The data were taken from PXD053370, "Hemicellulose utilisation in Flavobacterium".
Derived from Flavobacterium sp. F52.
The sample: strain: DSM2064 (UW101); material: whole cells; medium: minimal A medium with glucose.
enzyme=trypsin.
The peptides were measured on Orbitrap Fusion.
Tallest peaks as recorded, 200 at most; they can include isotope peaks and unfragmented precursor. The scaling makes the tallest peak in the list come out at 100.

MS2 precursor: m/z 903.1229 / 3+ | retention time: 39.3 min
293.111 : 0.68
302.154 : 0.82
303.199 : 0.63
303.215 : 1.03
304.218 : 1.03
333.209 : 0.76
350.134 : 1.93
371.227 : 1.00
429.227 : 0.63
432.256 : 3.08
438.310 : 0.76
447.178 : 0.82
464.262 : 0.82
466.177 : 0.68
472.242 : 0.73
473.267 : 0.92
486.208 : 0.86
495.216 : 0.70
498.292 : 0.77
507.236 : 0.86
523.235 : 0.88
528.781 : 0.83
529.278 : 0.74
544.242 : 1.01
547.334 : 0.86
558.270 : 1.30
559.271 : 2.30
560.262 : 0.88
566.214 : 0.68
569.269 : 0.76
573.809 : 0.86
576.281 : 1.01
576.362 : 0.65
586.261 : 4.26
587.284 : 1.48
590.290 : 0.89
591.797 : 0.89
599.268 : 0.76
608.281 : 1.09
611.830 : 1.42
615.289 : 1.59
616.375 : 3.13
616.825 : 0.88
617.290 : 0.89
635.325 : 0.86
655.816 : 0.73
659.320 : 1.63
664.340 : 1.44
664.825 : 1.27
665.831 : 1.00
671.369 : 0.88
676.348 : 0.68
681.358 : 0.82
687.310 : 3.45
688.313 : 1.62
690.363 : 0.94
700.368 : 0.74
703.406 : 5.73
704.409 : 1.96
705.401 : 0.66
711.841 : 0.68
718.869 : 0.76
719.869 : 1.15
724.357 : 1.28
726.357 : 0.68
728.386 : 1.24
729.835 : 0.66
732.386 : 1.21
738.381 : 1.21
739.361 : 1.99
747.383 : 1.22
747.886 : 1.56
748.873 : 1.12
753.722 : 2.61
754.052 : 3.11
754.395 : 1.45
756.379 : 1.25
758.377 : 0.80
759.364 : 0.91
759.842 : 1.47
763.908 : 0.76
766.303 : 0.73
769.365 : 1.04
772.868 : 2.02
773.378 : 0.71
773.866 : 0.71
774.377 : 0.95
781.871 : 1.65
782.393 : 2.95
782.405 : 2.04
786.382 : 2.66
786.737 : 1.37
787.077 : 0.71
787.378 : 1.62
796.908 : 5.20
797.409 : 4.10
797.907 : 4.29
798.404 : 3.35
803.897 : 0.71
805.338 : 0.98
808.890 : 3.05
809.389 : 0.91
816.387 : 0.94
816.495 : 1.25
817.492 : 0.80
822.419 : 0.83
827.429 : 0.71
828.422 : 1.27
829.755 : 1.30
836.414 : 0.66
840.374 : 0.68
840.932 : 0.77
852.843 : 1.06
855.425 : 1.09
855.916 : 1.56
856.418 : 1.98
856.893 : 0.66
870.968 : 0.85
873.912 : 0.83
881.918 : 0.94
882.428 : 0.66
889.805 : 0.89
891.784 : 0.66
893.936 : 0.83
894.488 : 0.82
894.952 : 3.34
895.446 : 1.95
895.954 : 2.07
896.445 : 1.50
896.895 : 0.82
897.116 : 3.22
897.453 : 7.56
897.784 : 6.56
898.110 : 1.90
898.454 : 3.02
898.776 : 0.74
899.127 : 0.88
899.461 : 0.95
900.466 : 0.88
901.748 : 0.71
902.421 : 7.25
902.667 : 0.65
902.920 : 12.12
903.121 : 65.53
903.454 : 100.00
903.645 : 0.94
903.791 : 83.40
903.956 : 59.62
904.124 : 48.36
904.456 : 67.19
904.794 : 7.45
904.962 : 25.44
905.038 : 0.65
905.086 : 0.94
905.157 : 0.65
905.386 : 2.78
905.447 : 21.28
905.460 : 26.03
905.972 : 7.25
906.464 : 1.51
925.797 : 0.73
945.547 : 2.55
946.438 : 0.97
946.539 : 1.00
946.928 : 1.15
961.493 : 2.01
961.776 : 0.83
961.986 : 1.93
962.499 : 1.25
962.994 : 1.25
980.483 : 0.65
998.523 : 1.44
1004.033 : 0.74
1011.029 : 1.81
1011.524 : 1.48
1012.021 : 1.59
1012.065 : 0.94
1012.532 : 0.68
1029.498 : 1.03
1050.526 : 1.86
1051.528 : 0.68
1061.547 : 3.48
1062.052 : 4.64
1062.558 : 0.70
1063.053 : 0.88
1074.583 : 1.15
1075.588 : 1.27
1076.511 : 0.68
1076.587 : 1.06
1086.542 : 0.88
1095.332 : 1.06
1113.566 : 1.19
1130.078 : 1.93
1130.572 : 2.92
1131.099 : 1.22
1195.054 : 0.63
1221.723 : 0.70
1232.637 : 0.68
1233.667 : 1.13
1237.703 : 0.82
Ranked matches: {"GYEVHTVLVDTGGFSAEELSAIEKR": "99%"}
Protein: argininosuccinate synthase (argG, A0AAC9D402) | Measured neutral mass: 2706.347 Da | Order taken from the database: G1-E3, L8-V9, A21-I22, K24-R25
Peaks accounted for: 303.215 y(2)+, 350.134 b(3)+, 371.227 int IEK, 432.256 y(3)+, 464.262 y(8)-H2O++, 473.267 y(8)++, 528.781 y(9)-H2O++, 529.278 y(9)-H2O++ iso1, 558.270 a(5)+, 586.261 b(5)+, 616.375 y(5)+, 616.825 y(11)++, 655.816 b(13)-H2O++, 664.825 b(13)++, 681.358 y(12)-H2O++, 687.310 b(6)+, 688.313 b(6)+ iso1, 690.363 y(12)++, 703.406 y(6)+, 704.409 y(6)+ iso1, 718.869 y(13)++, 738.381 y(14)-H2O++, 747.383 y(14)++, 747.886 y(14)++ iso1, 758.377 a(7)+, 772.868 b(15)-H2O++, 781.871 b(15)++, 786.382 b(7)+, 787.378 b(7)+ iso1, 816.495 y(7)+, 817.492 y(7)+ iso1, 855.425 y(16)++, 881.918 b(17)++, 897.116 precursor-H2O+++, 897.453 precursor-NH3+++, 897.784 precursor-NH3+++ iso1, 898.110 precursor-NH3+++ iso2, 903.121 precursor+++, 903.454 precursor+++ iso1, 903.791 precursor+++ iso2, 904.124 precursor+++ iso3, 945.547 y(8)+, 946.438 b(18)++, 961.493 y(18)++, 961.986 y(18)++ iso1, 998.523 b(9)+, 1011.029 y(19)++, 1011.524 y(19)++ iso1, 1012.021 y(19)++ iso2, 1061.547 y(20)++, 1062.052 y(20)++ iso1, 1062.558 y(20)++ iso2, 1063.053 y(20)++ iso3, 1074.583 y(9)+, 1075.588 y(9)+ iso1, 1076.587 y(9)+ iso2, 1113.566 b(10)+, 1130.078 y(21)++, 1130.572 y(21)++ iso1, 1232.637 y(11)+